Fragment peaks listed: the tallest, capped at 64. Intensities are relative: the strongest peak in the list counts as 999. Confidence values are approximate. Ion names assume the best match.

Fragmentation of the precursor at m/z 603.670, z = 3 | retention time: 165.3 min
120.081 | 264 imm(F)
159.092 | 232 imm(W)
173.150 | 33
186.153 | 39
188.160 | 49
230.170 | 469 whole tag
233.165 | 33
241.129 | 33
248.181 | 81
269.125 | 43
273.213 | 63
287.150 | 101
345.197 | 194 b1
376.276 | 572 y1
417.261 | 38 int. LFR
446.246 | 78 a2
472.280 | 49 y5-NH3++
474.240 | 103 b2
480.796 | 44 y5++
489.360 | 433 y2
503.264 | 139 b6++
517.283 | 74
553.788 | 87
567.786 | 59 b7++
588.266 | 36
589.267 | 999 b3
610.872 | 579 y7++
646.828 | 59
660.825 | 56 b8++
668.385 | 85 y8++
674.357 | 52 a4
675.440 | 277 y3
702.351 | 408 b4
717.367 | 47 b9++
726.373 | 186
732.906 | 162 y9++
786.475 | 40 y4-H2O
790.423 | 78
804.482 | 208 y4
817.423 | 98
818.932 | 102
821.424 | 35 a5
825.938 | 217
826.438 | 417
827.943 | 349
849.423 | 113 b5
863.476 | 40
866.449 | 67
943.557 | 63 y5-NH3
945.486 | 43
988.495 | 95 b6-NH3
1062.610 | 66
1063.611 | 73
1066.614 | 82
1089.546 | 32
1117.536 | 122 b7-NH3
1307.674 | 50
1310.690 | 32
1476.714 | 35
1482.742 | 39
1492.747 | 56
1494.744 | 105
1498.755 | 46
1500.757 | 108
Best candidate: [TMT6plex]-DEDLFREWLK[TMT6plex] - 99%
Chemical formula: C78[13C]8H131N17[15N]2O23 | Monoisotopic mass: 1807.9874 Da | Explained intensity: 66% | Bonds covered: 9 of 9 | Protein: Barrier-to-autointegration factor (BANF1, O75531) | Species: Homo sapiens | Precursor neutral mass: 1807.988 Da | Order not shown by the fragments: none

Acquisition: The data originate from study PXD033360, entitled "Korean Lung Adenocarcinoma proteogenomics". The sample originates from Homo sapiens. Conditions of this sample: material: lung tissue; clinical group: never-smoker lung adenocarcinoma without EGFR or ALK alteration; extract: tryptic peptides, high-pH reversed-phase fraction, global proteome; fraction: 18. Digestion: trypsin. MS/MS on Q Exactive, fragmentation by HCD.